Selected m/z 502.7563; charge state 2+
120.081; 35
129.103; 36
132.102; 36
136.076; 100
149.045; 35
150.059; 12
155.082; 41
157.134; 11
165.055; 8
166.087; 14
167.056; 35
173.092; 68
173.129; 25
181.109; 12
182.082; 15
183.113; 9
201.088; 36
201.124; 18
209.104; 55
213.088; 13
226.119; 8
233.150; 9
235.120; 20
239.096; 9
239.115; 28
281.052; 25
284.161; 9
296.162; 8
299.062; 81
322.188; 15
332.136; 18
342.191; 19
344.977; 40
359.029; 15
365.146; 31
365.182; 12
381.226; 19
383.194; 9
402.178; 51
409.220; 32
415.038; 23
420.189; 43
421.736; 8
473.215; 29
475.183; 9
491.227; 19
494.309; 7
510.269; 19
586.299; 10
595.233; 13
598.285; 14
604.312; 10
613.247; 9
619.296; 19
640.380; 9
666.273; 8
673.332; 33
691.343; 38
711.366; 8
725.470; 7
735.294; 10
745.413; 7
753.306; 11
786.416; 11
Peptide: EALSLAHTY, very high
Elemental formula: C45H69N11O15; Calculated mass: 1003.4975 Da; Precursor error: +0.6 ppm; Explained intensity: 36%; Cleavages seen: 6 of 8; Protein match: NBAS subunit of NRZ tethering complex (NBAS, A2RRP1); Neutral mass: 1003.498 Da
What each peak is: 182.082 y1 | 420.189 y3 | 491.227 y4 | 604.312 y5 | 691.343 y6 | 201.088 b2 | 402.178 y3-H2O | 473.215 y4-H2O | 586.299 y5-H2O | 673.332 y6-H2O | 786.416 y7-H2O | 296.162 b3-H2O | 383.194 b4-H2O | 173.092 a2 | 322.188 internal LAH | 409.220 internal SLAH | 136.076 immonium Y

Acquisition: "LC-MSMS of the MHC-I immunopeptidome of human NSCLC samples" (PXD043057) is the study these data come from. Sample species: Homo sapiens. Conditions of this sample: material: lung tumor tissue; clinical group: non-small cell lung carcinoma; extract: MHC class I immunoprecipitation (W6/32), eluted peptides. No protease was added before measurement. Which instrument? orbitrap.